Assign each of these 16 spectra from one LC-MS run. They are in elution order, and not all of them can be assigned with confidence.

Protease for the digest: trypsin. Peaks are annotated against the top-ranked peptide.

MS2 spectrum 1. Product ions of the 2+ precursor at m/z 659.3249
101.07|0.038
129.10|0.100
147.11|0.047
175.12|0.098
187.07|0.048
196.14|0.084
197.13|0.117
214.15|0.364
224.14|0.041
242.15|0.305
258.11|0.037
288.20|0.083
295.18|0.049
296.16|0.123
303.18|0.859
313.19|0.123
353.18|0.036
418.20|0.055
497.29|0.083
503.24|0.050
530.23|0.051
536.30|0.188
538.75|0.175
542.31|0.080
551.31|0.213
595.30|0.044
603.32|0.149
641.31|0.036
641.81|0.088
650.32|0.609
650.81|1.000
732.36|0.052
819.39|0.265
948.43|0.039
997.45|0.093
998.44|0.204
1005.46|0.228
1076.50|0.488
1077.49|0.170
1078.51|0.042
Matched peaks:
- y1, 175.12
- y2, 303.18
- y3, 418.20
- y5, 603.32
- y6, 732.36
- y7, 819.39
- y8, 948.43
- y9, 1005.46
- y9++, 503.24
- y10, 1076.50
- y10++, 538.75
- y11++, 595.30
- b2, 242.15
- b3, 313.19
- y10-NH3++, 530.23
- b2-H2O, 224.14
- b3-H2O, 295.18
- b3-NH3, 296.16
- b4-NH3, 353.18
- b10-H2O, 997.45
- b10-NH3, 998.44
- a1, 101.07
- a2, 214.15
- parent-H2O++, 650.32
- parent-NH3++, 650.81
- int. GE, 187.07
- int. AGE, 258.11
Best hit: QLAGESEGKDQR
Match confidence: 99%
Elemental formula: C52H88N18O22
Intensity explained: 81%
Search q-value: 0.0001
Observed mass: 1316.635 Da
Order not fixed by the main ion series: G8-K9

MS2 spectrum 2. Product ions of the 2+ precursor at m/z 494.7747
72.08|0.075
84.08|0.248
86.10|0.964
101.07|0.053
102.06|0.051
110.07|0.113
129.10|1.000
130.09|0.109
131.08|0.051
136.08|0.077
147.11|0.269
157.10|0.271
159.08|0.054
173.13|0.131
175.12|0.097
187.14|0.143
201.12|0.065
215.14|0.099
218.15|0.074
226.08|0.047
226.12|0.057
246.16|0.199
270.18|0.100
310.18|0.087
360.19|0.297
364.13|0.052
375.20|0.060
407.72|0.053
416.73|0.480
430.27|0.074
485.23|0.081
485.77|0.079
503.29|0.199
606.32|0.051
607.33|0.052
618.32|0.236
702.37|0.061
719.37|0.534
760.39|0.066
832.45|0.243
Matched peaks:
- y1, 175.12
- y2, 246.16
- y3, 375.20
- y4, 503.29
- y5, 618.32
- y6, 719.37
- y6++, 360.19
- y7, 832.45
- y7++, 416.73
- b2, 157.10
- b3, 270.18
- b8++, 407.72
- a2, 129.10
- parent-H2O++, 485.77
- int. IT-CO, 187.14
- int. IT, 215.14
- Imm-V, 72.08
- Imm-K-NH3, 84.08
- Imm-L/I, 86.10
- Imm-E, 102.06
Best hit: GVITDKEAR
Match confidence: 99%
Elemental formula: C41H73N13O15
Intensity explained: 77%
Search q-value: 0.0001
Observed mass: 987.535 Da
Order not fixed by the main ion series: G1-V2

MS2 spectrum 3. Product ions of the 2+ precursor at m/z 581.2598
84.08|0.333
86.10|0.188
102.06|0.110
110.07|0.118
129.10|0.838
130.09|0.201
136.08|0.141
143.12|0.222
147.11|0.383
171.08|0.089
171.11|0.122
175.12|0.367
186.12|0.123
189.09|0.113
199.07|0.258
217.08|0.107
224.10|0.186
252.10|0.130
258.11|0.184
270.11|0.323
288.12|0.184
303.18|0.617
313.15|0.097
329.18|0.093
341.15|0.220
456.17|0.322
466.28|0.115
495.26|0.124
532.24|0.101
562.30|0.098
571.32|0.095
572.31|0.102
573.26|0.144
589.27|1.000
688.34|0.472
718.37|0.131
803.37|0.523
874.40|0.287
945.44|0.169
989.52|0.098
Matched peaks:
- y1, 175.12
- y2, 303.18
- y4, 532.24
- y5, 589.27
- y6, 688.34
- y7, 803.37
- y8, 874.40
- y9, 945.44
- b2, 217.08
- b3, 288.12
- b6, 573.26
- b2-H2O, 199.07
- b3-H2O, 270.11
- b4-H2O, 341.15
- b5-H2O, 456.17
- a1, 102.06
- a2, 189.09
- int. AAD, 258.11
Best hit: ESAADVGNDQR
Match confidence: 99%
Elemental formula: C44H72N16O21
Intensity explained: 58%
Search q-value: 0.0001
Observed mass: 1160.505 Da
Order not fixed by the main ion series: E1-S2, N8-D9

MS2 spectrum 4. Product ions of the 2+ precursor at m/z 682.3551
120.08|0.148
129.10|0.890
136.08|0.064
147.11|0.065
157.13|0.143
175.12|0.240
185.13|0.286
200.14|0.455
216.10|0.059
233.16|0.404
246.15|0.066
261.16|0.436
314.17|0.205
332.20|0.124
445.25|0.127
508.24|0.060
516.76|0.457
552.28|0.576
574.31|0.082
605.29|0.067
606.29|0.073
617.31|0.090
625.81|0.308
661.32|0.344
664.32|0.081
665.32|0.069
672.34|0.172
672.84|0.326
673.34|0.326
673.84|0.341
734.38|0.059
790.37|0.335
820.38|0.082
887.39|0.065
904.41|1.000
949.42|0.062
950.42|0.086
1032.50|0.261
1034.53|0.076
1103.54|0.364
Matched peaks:
- y1, 175.12
- y2, 246.15
- y4, 445.25
- y6, 661.32
- y7, 790.37
- y8, 904.41
- y9, 1032.50
- y9++, 516.76
- y10, 1103.54
- y10++, 552.28
- y11++, 625.81
- b2, 261.16
- b3, 332.20
- y8-NH3, 887.39
- y9-NH3++, 508.24
- a2, 233.16
- parent-H2O++, 673.34
- parent-NH3++, 673.84
- int. AK, 200.14
- Imm-F, 120.08
Best hit: LFAKNESEAQAR
Match confidence: 99%
Elemental formula: C58H94N18O20
Intensity explained: 68%
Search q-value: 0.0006
Observed mass: 1362.696 Da
Order not fixed by the main ion series: S7-E8, A9-Q10

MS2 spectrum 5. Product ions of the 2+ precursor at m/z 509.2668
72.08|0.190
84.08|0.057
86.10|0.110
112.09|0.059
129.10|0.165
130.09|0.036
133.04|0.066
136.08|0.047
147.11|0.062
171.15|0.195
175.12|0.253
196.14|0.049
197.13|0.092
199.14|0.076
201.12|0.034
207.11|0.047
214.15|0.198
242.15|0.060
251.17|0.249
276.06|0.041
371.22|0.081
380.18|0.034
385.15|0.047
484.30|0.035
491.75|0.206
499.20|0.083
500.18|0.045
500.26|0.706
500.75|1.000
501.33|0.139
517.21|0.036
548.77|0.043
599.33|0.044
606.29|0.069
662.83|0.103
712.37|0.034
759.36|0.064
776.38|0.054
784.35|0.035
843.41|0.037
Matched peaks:
- y1, 175.12
- y4, 501.33
- y4++, 251.17
- y6, 776.38
- b2, 242.15
- b4, 517.21
- b7, 843.41
- y3-NH3, 371.22
- y4-NH3, 484.30
- y5-NH3, 599.33
- y6-NH3, 759.36
- y6-NH3++, 380.18
- b3-NH3, 385.15
- b4-H2O, 499.20
- b4-NH3, 500.18
- a2, 214.15
- parent-H2O++, 500.26
- parent-NH3++, 500.75
- int. C[Carbamidomethyl]D, 276.06
- Imm-L/I, 86.10
- Imm-R-NH3, 112.09
- Imm-C(cam), 133.04
Best hit: QIC[Carbamidomethyl]DIGRR
Match confidence: 85%
Elemental formula: C40H72N16O13S
Intensity explained: 69%
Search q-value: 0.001
Observed mass: 1016.519 Da
Order not fixed by the main ion series: Q1-I2, C3-D4, I5-R7

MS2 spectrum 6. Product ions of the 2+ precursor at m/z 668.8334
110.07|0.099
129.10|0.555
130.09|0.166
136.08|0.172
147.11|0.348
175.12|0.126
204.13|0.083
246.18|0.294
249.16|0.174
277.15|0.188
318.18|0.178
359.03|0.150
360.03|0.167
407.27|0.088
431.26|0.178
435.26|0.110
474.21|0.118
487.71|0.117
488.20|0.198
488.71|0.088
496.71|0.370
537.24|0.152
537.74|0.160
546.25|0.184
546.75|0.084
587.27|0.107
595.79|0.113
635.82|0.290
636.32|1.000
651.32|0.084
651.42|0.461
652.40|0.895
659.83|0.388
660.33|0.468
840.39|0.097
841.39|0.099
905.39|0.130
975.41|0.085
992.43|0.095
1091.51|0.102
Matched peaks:
- y1, 147.11
- b2, 277.15
- b11++, 595.79
- y1-H2O, 129.10
- y1-NH3, 130.09
- a2, 249.16
- parent-H2O++, 659.83
- parent-NH3++, 660.33
- Imm-H, 110.07
- Imm-Y, 136.08
Best hit: LYVEHTAAAM[Oxidation]SK
Match confidence: 50%
Observed mass: 1335.652 Da

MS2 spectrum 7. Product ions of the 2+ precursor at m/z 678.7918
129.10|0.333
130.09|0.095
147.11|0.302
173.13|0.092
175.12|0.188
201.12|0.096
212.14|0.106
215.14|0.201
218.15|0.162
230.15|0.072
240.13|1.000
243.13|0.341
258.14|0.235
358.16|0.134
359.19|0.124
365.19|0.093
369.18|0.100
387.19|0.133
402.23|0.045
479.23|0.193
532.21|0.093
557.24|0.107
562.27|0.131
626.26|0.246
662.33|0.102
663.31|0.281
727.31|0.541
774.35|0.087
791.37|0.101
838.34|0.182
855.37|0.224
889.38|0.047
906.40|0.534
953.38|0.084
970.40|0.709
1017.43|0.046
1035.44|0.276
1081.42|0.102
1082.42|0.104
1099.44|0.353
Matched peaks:
- y1, 147.11
- y2, 218.15
- y3, 365.19
- y4, 479.23
- y5, 626.26
- y6, 727.31
- y7, 855.37
- y8, 970.40
- y9, 1099.44
- b3, 258.14
- b4, 387.19
- y1-H2O, 129.10
- y1-NH3, 130.09
- y2-NH3, 201.12
- y5-CH4SO, 562.27
- y6-CH4SO, 663.31
- y7-CH4SO, 791.37
- y7-NH3, 838.34
- y8-CH4SO, 906.40
- y9-CH4SO, 1035.44
- y9-H2O, 1081.42
- y9-NH3, 1082.42
- b3-H2O, 240.13
- b4-H2O, 369.18
- a3, 230.15
- a4, 359.19
- int. LE-CO, 215.14
- int. LE, 243.13
- int. LED, 358.16
Best hit: GSLEDQTM[Oxidation]NM[Oxidation]AK
Match confidence: 99%
Elemental formula: C52H89N15O23S2
Intensity explained: 88%
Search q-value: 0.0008
Observed mass: 1355.569 Da
Order not fixed by the main ion series: G1-L3

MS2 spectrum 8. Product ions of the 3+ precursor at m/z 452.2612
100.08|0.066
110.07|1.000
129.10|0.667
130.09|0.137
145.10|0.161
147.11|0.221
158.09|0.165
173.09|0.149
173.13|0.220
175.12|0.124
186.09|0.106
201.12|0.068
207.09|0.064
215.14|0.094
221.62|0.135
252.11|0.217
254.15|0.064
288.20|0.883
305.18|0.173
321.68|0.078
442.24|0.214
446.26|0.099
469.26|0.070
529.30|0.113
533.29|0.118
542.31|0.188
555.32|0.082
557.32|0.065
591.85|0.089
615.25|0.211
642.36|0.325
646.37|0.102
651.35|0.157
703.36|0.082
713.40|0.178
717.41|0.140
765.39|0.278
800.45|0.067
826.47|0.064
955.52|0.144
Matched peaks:
- y1, 147.11
- y3, 305.18
- y4, 442.24
- y4++, 221.62
- y5, 555.32
- y6, 642.36
- y6++, 321.68
- y7, 713.40
- y8, 826.47
- y9, 955.52
- y10++, 542.31
- y11++, 591.85
- b2, 173.09
- b5, 529.30
- b8, 800.45
- y1-H2O, 129.10
- y1-NH3, 130.09
- y9-H2O++, 469.26
- b3-H2O, 254.15
- a2, 145.10
- parent-H2O+++, 446.26
- int. TV-CO, 173.13
- int. TV, 201.12
- Imm-H, 110.07
Best hit: ATVKELASLHGTK
Match confidence: 99%
Elemental formula: C59H103N17O19
Intensity explained: 62%
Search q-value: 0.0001
Organism: Homo sapiens
Observed mass: 1353.762 Da
Order not fixed by the main ion series: A1-T2, G11-T12

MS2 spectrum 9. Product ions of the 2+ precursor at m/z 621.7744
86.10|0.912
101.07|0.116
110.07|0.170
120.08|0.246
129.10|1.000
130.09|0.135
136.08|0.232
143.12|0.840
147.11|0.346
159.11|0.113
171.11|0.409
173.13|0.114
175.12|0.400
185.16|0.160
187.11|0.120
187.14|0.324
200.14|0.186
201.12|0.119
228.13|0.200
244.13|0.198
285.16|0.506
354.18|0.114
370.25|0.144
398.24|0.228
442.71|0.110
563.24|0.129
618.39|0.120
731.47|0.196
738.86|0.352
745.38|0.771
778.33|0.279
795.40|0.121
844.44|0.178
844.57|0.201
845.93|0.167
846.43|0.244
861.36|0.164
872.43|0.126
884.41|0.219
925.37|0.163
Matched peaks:
- y1, 175.12
- y5, 563.24
- y7, 778.33
- y8, 925.37
- Imm-L/I, 86.10
- Imm-F, 120.08
Best hit: FGIM[Oxidation]NTDESGR
Match confidence: 90%
Elemental formula: C50H79N15O20S
Intensity explained: 20%
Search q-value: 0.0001
Observed mass: 1241.534 Da
Order not fixed by the main ion series: F1-I3, N5-T6, D7-G10

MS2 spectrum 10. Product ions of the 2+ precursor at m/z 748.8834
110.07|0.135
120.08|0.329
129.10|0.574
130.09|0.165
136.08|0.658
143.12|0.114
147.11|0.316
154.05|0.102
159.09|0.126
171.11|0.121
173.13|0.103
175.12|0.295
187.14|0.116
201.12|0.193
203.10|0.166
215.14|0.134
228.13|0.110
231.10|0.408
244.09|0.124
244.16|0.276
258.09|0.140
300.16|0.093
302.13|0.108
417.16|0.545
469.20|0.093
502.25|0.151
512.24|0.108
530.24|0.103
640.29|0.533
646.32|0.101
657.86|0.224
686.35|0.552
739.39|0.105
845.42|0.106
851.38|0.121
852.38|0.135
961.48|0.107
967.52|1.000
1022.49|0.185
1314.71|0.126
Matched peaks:
- y1, 147.11
- y7, 686.35
- y10, 967.52
- b2, 231.10
- b3, 302.13
- b4, 417.16
- b5, 530.24
- y1-H2O, 129.10
- y1-NH3, 130.09
- y2-NH3, 201.12
- b5-H2O, 512.24
- a2, 203.10
- a5, 502.25
- int. ADI, 300.16
- int. PNAAD, 469.20
Best hit: TEADIPAIPNAADAK
Match confidence: 90%
Elemental formula: C64H105N17O24
Intensity explained: 50%
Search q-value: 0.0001
Observed mass: 1495.752 Da
Order not fixed by the main ion series: T1-E2, P6-I8, P9-A14

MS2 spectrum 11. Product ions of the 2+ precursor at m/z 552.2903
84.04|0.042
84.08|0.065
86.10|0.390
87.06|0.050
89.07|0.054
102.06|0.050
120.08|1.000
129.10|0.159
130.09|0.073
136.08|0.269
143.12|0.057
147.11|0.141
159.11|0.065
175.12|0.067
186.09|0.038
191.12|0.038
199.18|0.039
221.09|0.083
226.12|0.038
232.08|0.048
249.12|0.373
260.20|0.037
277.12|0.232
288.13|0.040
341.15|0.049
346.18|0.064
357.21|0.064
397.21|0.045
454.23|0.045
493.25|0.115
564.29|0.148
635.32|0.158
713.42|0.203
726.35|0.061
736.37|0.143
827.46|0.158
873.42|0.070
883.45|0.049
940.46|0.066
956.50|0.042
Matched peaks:
- y1, 147.11
- y2, 260.20
- y6, 713.42
- y6++, 357.21
- y7, 827.46
- y8, 956.50
- b2, 277.12
- y1-H2O, 129.10
- y1-NH3, 130.09
- a2, 249.12
- int. PQ, 226.12
- int. ENP, 341.15
- int. PQDI, 454.23
- Imm-E-H2O, 84.04
- Imm-K-NH3, 84.08
- Imm-L/I, 86.10
- Imm-N, 87.06
- Imm-E, 102.06
- Imm-F, 120.08
Best hit: FENPQDILK
Match confidence: 99%
Elemental formula: C50H78N12O16
Intensity explained: 65%
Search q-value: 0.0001
Observed mass: 1102.566 Da
Order not fixed by the main ion series: P4-I7
Apparently also in the isolation window: YGFTAAFGGGR, charge 2, m/z 552.27; its peaks: y1 175.12, b2 221.09, y4 346.18, y5 493.25, y6 564.29, y7 635.32, y8 736.37, y9 883.45, y10 940.46

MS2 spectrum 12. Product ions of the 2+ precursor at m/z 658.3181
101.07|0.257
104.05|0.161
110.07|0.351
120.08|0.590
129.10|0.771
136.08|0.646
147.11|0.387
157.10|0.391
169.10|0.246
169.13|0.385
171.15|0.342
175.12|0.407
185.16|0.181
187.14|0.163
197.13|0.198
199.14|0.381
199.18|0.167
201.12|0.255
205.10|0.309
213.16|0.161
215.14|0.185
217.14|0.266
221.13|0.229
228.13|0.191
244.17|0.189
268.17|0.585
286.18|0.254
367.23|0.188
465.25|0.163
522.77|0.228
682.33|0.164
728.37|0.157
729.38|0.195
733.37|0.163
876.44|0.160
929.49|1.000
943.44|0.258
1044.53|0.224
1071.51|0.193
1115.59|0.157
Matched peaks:
- y1, 175.12
- y5, 682.33
- y7, 943.44
- y8, 1071.51
- a2, 217.14
- Imm-Q, 101.07
- Imm-M, 104.05
- Imm-F, 120.08
- Imm-Y, 136.08
Best hit: LMQNFC[Carbamidomethyl]IAYR
Match confidence: 90%
Elemental formula: C58H90N16O15S2
Intensity explained: 25%
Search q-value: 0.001
Observed mass: 1314.622 Da
Order not fixed by the main ion series: L1-M2, N4-F5, C6-Y9

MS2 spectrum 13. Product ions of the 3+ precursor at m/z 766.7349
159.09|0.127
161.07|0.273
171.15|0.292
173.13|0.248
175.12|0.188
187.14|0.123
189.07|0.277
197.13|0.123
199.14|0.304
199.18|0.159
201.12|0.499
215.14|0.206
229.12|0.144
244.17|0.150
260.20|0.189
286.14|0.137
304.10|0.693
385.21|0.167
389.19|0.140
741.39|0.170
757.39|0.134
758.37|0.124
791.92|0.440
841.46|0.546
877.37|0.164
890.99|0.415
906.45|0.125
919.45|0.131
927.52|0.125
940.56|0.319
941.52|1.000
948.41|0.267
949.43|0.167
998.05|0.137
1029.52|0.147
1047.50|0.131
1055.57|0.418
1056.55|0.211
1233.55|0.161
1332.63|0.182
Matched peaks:
- y2, 260.20
- y3++, 187.14
- y13++, 741.39
- y14++, 791.92
- y15++, 841.46
- y16++, 890.99
- y17++, 941.52
- y18++, 998.05
- y19++, 1055.57
- b2, 189.07
- b3, 304.10
- a2, 161.07
- int. VV-CO, 171.15
- int. TV-CO, 173.13
- int. IT-H2O, 197.13
- int. VV, 199.14
- int. TV, 201.12
- int. IT, 215.14
- int. DI, 229.12
Best hit: GMDITVVTSTKDDKEAYALLK
Match confidence: 90%
Elemental formula: C100H168N24O35S
Intensity explained: 65%
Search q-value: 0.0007
Observed mass: 2297.183 Da
Order not fixed by the main ion series: G1-M2, S9-A18, L20-K21

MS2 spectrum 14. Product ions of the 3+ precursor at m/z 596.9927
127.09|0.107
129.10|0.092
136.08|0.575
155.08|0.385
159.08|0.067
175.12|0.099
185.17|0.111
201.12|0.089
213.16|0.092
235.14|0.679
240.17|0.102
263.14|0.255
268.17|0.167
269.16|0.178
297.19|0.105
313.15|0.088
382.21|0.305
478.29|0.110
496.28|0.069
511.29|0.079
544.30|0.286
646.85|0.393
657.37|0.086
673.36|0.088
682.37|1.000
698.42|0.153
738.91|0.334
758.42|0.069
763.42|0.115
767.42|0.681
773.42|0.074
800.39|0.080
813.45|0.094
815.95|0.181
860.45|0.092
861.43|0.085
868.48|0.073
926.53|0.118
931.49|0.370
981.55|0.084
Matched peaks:
- y1, 175.12
- y3, 478.29
- y6, 763.42
- y6++, 382.21
- y11++, 646.85
- y12++, 682.37
- y13++, 738.91
- y14++, 767.42
- y15++, 815.95
- b2, 159.08
- b4, 313.15
- y9-NH3++, 544.30
- y12-H2O++, 673.36
- y14-H2O++, 758.42
- int. GP-CO, 127.09
- int. GP, 155.08
- int. SL, 201.12
- int. PGI, 268.17
Best hit: TGPGIATSLIDLGDRFR
Match confidence: 99%
Elemental formula: C78H129N23O25
Intensity explained: 56%
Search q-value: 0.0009
Observed mass: 1787.956 Da
Order not fixed by the main ion series: T1-G2, T7-D11, L12-D14, R15-F16

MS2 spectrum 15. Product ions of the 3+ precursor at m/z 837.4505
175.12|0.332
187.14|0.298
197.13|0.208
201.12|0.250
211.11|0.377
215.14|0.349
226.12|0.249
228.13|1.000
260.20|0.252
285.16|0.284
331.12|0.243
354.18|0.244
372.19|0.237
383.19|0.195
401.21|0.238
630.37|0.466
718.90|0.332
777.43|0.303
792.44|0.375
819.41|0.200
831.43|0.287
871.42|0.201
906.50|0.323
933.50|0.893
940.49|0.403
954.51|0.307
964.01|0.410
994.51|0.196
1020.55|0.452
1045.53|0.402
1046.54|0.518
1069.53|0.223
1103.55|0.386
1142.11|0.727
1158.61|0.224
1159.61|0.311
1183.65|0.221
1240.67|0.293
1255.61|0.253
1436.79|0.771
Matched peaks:
- y2, 260.20
- y8, 933.50
- y10, 1183.65
- y11, 1240.67
- y13, 1436.79
- y13++, 718.90
- y14++, 792.44
- y16++, 906.50
- y17++, 964.01
- y18++, 1020.55
- y21++, 1142.11
- b2, 228.13
- b3, 285.16
- b4, 372.19
- b2-NH3, 211.11
- b4-H2O, 354.18
- int. PV, 197.13
Best hit: VQGSVIDVEFPVGHLPDIYNALK
Match confidence: 99%
Elemental formula: C116H180N28O34
Intensity explained: 52%
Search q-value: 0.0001
Observed mass: 2509.330 Da
Order not fixed by the main ion series: V1-Q2, V8-E9, P11-V12, H14-L15, P16-A21, L22-K23

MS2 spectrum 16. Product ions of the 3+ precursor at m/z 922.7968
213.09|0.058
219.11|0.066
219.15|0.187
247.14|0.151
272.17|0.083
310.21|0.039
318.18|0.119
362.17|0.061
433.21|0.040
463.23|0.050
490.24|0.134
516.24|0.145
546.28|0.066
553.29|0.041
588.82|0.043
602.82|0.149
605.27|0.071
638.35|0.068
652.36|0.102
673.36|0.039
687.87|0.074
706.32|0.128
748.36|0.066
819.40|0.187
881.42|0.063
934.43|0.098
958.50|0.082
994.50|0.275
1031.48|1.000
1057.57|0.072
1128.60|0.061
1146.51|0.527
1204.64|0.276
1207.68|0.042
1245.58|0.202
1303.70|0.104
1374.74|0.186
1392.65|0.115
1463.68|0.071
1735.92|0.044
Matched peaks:
- y2, 272.17
- y4, 490.24
- y5, 605.27
- y6, 706.32
- y7, 819.40
- y8, 934.43
- y9, 1031.48
- y9++, 516.24
- y10, 1146.51
- y11, 1245.58
- y12, 1392.65
- y13, 1463.68
- b2, 247.14
- b3, 318.18
- b8, 881.42
- b9, 994.50
- b10++, 546.28
- b11, 1204.64
- b11++, 602.82
- b12, 1303.70
- b12++, 652.36
- b13, 1374.74
- b13++, 687.87
- b16, 1735.92
- a2, 219.15
- int. DP, 213.09
- int. AF, 219.11
- int. PIV, 310.21
- int. FVD, 362.17
- int. AFVD, 433.21
- int. PHDI, 463.23
- int. PHDIPI, 673.36
Best hit: FVAVDPHDIPIVAFVDPDLTDSMPR
Match confidence: 99%
Elemental formula: C126H192N30O38S
Intensity explained: 91%
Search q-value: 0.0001
Observed mass: 2765.369 Da
Order not fixed by the main ion series: F1-V2, V4-D8, S22-M23, P24-R25